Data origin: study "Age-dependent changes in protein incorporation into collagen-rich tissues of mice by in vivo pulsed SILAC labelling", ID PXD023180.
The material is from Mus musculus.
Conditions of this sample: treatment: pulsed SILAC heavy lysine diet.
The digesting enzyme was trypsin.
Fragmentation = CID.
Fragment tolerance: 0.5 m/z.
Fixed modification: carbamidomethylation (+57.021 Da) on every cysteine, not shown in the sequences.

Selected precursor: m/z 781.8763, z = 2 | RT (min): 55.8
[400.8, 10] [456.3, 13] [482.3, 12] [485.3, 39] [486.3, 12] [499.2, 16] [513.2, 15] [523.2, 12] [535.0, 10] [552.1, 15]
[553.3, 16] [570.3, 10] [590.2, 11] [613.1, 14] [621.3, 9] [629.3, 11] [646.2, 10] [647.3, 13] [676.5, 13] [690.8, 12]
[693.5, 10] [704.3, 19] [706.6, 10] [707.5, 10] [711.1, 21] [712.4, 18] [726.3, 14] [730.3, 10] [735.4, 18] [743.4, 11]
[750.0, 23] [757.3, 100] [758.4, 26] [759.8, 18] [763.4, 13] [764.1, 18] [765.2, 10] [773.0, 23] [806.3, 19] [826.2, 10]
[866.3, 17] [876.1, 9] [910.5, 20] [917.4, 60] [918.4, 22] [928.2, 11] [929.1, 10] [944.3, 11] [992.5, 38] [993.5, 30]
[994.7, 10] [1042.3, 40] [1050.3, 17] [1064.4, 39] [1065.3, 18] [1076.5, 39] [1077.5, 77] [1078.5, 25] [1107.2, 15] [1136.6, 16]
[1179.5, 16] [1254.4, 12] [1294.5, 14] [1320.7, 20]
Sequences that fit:
* VGINDFCPM(ox)GFGVK(+6) (prob. 50%)
* VGINDFCP(ox)MGFGVK(+6) (prob. 45%)
The site of the modification is ambiguous.
Protein's organism: Mus musculus
Annotation, assuming the first: 456.3: y4+ | 482.3: b5-NH3+ | 499.2: b5+ | 513.2: y5+ | 629.3: b6-NH3+ | 646.2: b6+ | 647.3: y11++ | 757.3: y7+ | 758.4: y7+ isotope | 773.0: prec-H2O++ | 806.3: b7+ | 917.4: y8+ | 918.4: y8+ isotope | 1050.3: b9+ | 1064.4: y9+ | 1065.3: y9+ isotope | 1179.5: y10+ | 1254.4: b11+ | 1294.5: b12-NH3+